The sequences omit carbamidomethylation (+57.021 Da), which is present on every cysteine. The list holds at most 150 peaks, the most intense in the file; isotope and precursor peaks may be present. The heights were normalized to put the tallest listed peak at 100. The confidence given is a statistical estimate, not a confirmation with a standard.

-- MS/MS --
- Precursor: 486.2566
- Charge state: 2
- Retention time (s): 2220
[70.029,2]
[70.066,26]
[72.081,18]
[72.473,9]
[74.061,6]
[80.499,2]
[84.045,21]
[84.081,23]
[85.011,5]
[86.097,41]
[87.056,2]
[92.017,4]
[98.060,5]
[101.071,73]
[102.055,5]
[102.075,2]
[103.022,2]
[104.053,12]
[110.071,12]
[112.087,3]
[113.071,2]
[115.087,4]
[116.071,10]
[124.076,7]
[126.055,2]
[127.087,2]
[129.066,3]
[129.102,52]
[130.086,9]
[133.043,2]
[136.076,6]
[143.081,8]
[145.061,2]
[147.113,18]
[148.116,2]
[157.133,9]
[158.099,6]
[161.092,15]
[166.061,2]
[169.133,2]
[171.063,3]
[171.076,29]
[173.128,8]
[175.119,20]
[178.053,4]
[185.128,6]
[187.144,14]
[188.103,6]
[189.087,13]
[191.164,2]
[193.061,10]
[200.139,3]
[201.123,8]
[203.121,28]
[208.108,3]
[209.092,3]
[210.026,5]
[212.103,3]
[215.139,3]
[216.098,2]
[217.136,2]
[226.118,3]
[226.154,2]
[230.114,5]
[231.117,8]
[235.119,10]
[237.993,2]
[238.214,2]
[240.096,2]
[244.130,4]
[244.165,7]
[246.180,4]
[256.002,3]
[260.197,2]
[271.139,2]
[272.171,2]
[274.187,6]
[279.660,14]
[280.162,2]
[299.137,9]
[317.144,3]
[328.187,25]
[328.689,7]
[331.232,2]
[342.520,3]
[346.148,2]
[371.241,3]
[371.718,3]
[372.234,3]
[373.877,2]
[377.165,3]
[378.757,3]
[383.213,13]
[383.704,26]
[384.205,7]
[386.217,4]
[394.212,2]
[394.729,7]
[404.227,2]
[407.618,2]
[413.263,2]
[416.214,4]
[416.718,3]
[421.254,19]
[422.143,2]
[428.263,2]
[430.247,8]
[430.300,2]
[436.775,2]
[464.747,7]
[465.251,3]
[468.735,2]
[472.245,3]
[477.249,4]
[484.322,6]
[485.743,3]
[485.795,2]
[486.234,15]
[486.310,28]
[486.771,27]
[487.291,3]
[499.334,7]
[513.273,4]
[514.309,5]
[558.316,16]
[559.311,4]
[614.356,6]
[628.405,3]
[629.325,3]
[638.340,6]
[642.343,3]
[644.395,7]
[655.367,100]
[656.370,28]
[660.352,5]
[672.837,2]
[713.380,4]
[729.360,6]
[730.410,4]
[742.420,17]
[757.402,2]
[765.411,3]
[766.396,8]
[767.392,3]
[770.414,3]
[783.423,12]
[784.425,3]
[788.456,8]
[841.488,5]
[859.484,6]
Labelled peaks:
y1 175.119
y2 274.187
y3 421.254
y4 558.316
y4(2+) 279.660
y5 655.367
y5(2+) 328.187
y6 783.423
b2 189.087
b3 317.144
y3-NH3 404.227
y5-NH3 638.340
y6-NH3 766.396
y6-NH3(2+) 383.704
b2-H2O 171.076
b3-H2O 299.137
a2 161.092
parent-H2O(2+) 477.249
int HFV 384.205
immonium P 70.066
immonium V 72.081
immonium T 74.061
immonium Q-NH3 84.045
immonium Q 101.071
immonium H 110.071
immonium R-NH3 112.087
immonium Q iso1 102.075
y4(2+) iso1 280.162
y5(2+) iso1 328.689
y5 iso1 656.370
y6-NH3 iso1 767.392
y6 iso1 784.425
Peptide: STQPHFVR
P(correct): 0.99
Molecular formula: C43H66N14O12
Calculated mass: 970.4985 Da
Precursor mass error: +0.2 ppm
Bonds covered: 6 of 7
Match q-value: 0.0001
Measured neutral mass: 970.499 Da
Likely also present: IAKDDVALK (2+), giving y1 147.113, b2 185.128, y2 260.197, y3 331.232, y4 430.300, b6 642.343, y6 660.352, b7 713.380, y8 859.484

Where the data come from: This sample is of Drosophila melanogaster origin. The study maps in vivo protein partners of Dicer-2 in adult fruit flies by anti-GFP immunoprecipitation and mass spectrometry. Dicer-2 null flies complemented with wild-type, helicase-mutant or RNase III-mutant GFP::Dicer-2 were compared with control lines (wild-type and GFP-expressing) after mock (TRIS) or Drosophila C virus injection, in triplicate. Enzyme used for proteolysis: trypsin. Data were collected on Q Exactive.